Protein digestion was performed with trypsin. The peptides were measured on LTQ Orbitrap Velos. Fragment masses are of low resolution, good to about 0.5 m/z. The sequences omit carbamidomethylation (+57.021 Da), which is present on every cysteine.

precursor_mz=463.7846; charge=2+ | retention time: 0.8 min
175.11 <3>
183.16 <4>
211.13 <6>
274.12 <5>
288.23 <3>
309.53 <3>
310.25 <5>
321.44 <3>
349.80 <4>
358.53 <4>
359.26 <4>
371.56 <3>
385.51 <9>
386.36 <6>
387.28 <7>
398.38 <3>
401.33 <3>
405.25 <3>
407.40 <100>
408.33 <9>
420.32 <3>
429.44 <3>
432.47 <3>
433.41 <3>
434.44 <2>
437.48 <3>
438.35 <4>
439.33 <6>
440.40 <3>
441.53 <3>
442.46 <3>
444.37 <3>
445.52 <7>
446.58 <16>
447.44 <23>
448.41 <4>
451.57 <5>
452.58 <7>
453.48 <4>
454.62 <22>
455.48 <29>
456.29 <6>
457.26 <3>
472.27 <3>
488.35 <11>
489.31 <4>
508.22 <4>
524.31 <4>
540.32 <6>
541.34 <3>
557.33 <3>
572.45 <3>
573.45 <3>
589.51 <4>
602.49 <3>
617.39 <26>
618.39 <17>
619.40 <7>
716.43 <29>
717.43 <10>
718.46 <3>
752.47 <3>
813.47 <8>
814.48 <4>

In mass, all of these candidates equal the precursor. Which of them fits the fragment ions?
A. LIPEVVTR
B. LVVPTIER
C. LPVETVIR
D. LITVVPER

C = LPVETVIR. Looking at matched b and y ions, we get 5 for A, 4 for B, 15 for C and 5 for D.

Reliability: secure
Marked peaks: y1 = 175.11, y2 = 288.23, y3 = 387.28, y4 = 488.35, y5 = 617.39, y6 = 716.43, y7 = 813.47, y7(2+) = 407.40, b2 = 211.13, b3 = 310.25, b4 = 439.33, b5 = 540.32, b7 = 752.47, a2 = 183.16, precursor-H2O(2+) = 454.62, y4 13C = 489.31, y6 13C = 717.43, y7 13C = 814.48